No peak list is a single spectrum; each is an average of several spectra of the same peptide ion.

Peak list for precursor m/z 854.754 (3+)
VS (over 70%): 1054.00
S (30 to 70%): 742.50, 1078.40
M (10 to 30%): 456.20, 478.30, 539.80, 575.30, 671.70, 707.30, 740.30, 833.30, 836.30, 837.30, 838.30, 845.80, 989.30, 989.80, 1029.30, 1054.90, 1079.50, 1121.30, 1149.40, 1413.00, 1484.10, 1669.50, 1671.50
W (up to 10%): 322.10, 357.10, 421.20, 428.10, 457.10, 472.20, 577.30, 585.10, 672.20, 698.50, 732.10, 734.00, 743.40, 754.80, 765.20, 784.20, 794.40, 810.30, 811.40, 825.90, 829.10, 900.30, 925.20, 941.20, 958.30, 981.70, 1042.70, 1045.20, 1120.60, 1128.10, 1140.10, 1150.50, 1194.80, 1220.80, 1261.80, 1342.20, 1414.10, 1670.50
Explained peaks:
- 322.10: y2 +FR
- 421.20: y3 +V
- 478.30: y4 +G
- 577.30: y5 +V
- 740.30: y6 +Y
- 1078.40: y9 +PLQ
- 539.80: y9 2+
- 1149.40: y10 +A
- 575.30: y10 2+
- 1220.80: y11 +A
- 825.90: y15 2+
- 989.30: y18 2+ +QAQ
- 1054.00: y19 2+ +E
- 357.10: b3 +C[Pyro-carbamidomethyl]VN
- 456.20: b4 +V
- 585.10: b5 +E
- 784.20: b7 +QA
- 671.70: b12 2+
- 707.30: b13 2+ +A
- 742.50: b14 2+ +A
- 1121.30: b21 2+
- 1194.80: b22 2+ +F
- 1045.20: y19-H2O 2+
- 428.10: a4
- 457.10: b4 M+1
- 1079.50: y9 M+1
- 1150.50: y10 M+1
Interpretation: C[Pyro-carbamidomethyl]VNVEQAQEVMAAAPLQYVGVFR
Conf.: 99%
Other possibilities: -
PTMs: cyclised carbamidomethylation on C1; Monoisotopic mass: 2561.2407 Da; Bond coverage: 14 of 22; Source protein: Tryptophan biosynthesis protein TrpCF (trpC, P00909)

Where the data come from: Derived from Escherichia coli. MS/MS fragmentation: CID. Fragment tolerance: 0.5 m/z.